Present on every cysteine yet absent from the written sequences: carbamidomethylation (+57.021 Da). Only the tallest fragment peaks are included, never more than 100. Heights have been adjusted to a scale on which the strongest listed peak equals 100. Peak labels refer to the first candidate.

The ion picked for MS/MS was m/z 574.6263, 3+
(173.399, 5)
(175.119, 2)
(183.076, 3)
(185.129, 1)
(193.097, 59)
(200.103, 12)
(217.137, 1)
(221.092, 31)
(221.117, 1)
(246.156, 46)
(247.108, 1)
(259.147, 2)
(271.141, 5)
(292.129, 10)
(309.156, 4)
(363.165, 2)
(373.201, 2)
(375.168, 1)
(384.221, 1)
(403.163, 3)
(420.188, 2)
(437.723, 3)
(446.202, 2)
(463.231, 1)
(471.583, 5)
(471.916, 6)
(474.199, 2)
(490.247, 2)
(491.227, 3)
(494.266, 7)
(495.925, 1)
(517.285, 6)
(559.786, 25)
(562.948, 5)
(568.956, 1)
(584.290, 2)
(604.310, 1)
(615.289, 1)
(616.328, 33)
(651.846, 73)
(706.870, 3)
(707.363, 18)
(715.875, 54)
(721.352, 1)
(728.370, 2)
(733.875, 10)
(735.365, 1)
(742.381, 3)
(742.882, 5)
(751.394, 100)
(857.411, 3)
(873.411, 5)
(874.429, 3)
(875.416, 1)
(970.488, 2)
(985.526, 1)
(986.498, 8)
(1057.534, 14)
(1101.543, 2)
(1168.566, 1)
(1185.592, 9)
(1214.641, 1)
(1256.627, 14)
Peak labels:
175.119 → y1
185.129 → internal-AI
193.097 → a2
200.103 → internal-AQ
221.092 → b2
246.156 → y2
259.147 → y4²⁺
271.141 → internal-AQA
292.129 → b3
363.165 → internal-YAQ
373.201 → y6²⁺
384.221 → internal-AQAI
403.163 → b4-NH3
420.188 → b4
437.723 → y7²⁺
463.231 → a5
474.199 → b5-NH3
491.227 → b5
494.266 → y8²⁺
517.285 → y4
559.786 → y9²⁺
568.956 → p-NH3³⁺
604.310 → b6
615.289 → y5-NH3
616.328 → y10²⁺
651.846 → y11²⁺
706.870 → y12-H2O²⁺
707.363 → y12-NH3²⁺
715.875 → y12²⁺
728.370 → y6-NH3
742.882 → y13-NH3²⁺
751.394 → y13²⁺
857.411 → y7-NH3
970.488 → y8-NH3
1101.543 → y9-NH3
Likeliest peptide: GYAQAIMIELDRDAR
Confidence: 99%
Other possibilities: -
Mods: none
Backbone bonds with an ion: 11 of 14
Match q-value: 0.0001
Observed mass: 1720.857 Da
Order not shown by the fragments: G1-Y2, L10-D11, R12-D13

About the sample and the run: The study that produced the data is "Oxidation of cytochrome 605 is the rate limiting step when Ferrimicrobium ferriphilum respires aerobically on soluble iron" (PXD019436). The sample comes from Ferrimicrobium acidiphilum DSM 19497. The sample: run type: fraction series; strain: DSM 19497; material: cells; fraction: basic reverse phase fraction 09. Digested with trypsin. The instrument in this experiment was Orbitrap Fusion; ions were fragmented by HCD.